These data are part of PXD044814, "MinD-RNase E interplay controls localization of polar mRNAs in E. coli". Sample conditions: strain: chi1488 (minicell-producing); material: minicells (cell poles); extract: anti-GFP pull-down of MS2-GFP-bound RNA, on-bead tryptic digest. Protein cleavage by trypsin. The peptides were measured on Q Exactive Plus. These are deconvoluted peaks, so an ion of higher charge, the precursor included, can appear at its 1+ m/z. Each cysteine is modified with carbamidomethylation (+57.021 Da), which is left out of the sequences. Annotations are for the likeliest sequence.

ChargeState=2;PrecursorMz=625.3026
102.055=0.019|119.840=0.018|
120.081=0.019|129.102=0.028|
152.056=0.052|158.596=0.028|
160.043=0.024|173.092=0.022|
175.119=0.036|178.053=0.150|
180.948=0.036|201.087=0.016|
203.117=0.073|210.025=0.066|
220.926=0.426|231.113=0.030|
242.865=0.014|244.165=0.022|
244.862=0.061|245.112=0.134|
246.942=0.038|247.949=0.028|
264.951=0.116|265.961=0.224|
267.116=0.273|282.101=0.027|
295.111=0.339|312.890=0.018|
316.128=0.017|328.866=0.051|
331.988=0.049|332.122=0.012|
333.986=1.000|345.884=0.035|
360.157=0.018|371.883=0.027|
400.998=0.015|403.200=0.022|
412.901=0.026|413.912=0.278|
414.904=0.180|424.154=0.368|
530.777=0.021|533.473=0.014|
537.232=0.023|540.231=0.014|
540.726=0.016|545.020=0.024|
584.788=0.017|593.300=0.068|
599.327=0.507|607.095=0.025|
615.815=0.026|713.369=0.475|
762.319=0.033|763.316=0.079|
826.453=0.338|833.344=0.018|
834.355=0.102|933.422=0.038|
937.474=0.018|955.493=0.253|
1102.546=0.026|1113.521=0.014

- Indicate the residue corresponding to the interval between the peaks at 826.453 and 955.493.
  The spacing of 129.040 matches glutamate (E), whose residue mass is 129.043.

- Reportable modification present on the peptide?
  Reportable modification: yes; oxidation on M1.

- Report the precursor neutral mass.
  1248.591 Da, the result of (m/z minus 1.00728) times 2.

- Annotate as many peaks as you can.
  y1 (175.119); y3 (403.200); y5 (599.327); y6 (713.369); y7 (826.453); y8 (955.493); b2 (295.111); b3 (424.154); b4 (537.232); y8-H2O (937.474); b2-CH4SO (231.113); b3-CH4SO (360.157); a2 (267.116); prec-CH4SO++ (593.300); imm(E) (102.055); imm(F) (120.081)

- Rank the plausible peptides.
  1. M(+15.99)FEINPVNNR (0.99)

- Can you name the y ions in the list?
  y1, y3, y5, y6, y7 and y8.

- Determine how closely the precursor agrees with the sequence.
  The m/z calculates to 625.3033, so the error is -1.2 ppm.

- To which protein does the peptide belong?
  Peptide chain release factor 2 (prfB, P66024), residues 1 to 10.

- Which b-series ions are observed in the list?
  b2, b3 and b4.